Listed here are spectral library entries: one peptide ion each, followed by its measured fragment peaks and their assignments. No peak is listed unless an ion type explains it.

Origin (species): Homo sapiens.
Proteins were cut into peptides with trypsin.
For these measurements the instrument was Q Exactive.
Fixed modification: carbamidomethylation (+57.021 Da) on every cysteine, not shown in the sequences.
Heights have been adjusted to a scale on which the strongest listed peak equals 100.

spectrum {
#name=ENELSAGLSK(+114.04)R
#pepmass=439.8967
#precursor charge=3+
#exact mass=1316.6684
102.055 → 22 = a1
129.066 → 7 = int(AG)
131.081 → 28 = int(SA-CO)
159.076 → 26 = int(SA)
173.128 → 5 = int(LS-CO)
175.119 → 24 = y1
183.111 → 7 = int(LS-H2O)
201.123 → 9 = int(LS)
216.097 → 19 = a2
226.082 → 30 = b2-H2O
227.063 → 6 = b2-NH3
244.091 → 12 = b2
252.647 → 7 = y3++
309.189 → 12 = y4++
337.700 → 16 = y5++
355.123 → 21 = b3-H2O
373.217 → 14 = y6++
408.221 → 7 = y7-NH3++
416.734 → 17 = y7++
417.251 → 11 = y2
504.287 → 100 = y3
617.373 → 28 = y4
674.390 → 70 = y5
745.428 → 19 = y6
832.455 → 23 = y7
}
How sure: 99%

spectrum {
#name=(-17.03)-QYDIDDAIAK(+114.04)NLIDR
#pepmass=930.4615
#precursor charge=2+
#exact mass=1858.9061
475.217 → 41 = a4
503.214 → 41 = b4
630.353 → 46 = y5
733.269 → 42 = b6
804.304 → 28 = b7
872.498 → 22 = y6
943.528 → 100 = y7
1056.603 → 53 = y8
1242.662 → 27 = y10
}
How sure: 99%

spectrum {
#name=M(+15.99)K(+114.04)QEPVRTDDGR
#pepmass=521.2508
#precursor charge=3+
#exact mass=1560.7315
175.120 → 9 = y1
232.141 → 73 = y2
347.167 → 19 = y3
360.174 → 11 = y6++
390.178 → 10 = b2
458.236 → 82 = y8++
499.919 → 42 = parent-CH4SO+++
500.250 → 42 = b7++
515.581 → 12 = parent-NH3+++
577.779 → 10 = y10-H2O++
578.277 → 39 = y10-NH3++
586.785 → 100 = y10++
684.331 → 15 = int(PVRTDD)
707.860 → 15 = y11++
}
How sure: 99%

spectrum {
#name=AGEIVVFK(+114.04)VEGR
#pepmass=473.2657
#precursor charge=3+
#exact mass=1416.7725
102.055 → 33 = Imm-E
120.081 → 100 = Imm-F
129.065 → 53 = b2
175.118 → 25 = y1
232.140 → 67 = y2
258.108 → 50 = b3
300.154 → 52 = int(GEI)
361.182 → 35 = y3
425.232 → 54 = y6++
460.249 → 89 = y4
849.451 → 94 = y6
948.523 → 90 = y7
}
How sure: 99%